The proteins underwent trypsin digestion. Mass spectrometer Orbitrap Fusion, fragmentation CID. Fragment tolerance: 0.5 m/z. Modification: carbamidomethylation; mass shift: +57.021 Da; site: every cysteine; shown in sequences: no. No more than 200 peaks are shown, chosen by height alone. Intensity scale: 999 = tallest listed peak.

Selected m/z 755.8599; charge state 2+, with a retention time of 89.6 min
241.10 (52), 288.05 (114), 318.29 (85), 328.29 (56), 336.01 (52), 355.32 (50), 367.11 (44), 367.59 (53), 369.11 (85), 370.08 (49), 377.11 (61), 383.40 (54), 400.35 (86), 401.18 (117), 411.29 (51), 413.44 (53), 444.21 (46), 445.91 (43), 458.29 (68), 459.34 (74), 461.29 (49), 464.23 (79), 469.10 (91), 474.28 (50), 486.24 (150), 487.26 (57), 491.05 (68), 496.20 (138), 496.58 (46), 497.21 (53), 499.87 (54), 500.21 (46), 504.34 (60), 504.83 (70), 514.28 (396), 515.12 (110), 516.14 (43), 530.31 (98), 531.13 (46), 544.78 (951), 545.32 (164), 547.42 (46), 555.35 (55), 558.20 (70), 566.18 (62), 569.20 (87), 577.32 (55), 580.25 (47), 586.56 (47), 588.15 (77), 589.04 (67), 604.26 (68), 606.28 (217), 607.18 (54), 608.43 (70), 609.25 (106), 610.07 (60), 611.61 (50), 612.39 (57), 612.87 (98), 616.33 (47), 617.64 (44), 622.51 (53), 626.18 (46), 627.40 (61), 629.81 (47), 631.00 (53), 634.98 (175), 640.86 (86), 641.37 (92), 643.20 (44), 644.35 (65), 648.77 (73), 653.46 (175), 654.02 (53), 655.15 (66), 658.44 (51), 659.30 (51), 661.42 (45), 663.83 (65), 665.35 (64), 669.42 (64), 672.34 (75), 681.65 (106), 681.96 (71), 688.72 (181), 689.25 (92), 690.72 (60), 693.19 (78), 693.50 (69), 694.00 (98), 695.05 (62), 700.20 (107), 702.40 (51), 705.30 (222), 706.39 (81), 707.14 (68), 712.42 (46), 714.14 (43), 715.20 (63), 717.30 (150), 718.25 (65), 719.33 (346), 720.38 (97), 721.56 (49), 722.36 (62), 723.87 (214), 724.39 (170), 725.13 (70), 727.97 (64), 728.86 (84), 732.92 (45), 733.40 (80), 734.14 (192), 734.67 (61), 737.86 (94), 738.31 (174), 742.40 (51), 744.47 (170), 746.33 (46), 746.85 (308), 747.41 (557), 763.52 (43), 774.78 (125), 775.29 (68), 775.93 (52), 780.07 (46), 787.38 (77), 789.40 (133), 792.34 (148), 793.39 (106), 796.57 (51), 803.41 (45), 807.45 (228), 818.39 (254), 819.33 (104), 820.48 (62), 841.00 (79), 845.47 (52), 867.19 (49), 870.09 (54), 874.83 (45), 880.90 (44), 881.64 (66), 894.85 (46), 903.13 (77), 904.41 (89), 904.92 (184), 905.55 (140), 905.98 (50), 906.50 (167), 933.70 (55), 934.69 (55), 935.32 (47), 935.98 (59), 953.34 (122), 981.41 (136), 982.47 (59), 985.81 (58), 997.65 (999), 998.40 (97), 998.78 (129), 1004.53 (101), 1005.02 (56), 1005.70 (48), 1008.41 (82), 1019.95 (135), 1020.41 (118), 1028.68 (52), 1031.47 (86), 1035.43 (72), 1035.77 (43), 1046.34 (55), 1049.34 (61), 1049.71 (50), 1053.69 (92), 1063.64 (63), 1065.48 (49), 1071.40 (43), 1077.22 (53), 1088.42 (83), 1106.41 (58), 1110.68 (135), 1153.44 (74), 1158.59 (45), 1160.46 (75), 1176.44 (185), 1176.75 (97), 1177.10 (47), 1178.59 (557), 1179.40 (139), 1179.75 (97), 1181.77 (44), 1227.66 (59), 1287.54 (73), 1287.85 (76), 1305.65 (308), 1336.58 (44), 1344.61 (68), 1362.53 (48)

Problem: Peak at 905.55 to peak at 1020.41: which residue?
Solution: The gap comes to 114.86. The residue that fits is aspartate (D), residue mass 115.03.

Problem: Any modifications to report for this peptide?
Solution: None.

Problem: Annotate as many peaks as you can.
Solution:
y3 +SDR	377.11
y5 +DN	606.28
y6 +I	719.33
y7 +V	818.39
y8 +Y	981.41
b5	530.31
b7 +YV	792.34
b8 +I	905.55
b9 +D	1020.41
b12 +NSD	1336.58
prec-H2O(2+)	746.85
b5+i	531.13
y5+i	607.18
y6+i	720.38
y7+i	819.33
y8+i	982.47

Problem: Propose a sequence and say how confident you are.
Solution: ALVDMYVIDNSDR (99%)

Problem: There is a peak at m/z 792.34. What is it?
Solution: m/z 792.34 is assigned as b7, that is, the first 7 residues (ALVDMYV), charge 1+.

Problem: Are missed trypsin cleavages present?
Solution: Count: 0.

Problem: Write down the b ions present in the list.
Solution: b5, b7, b8, b9 and b12.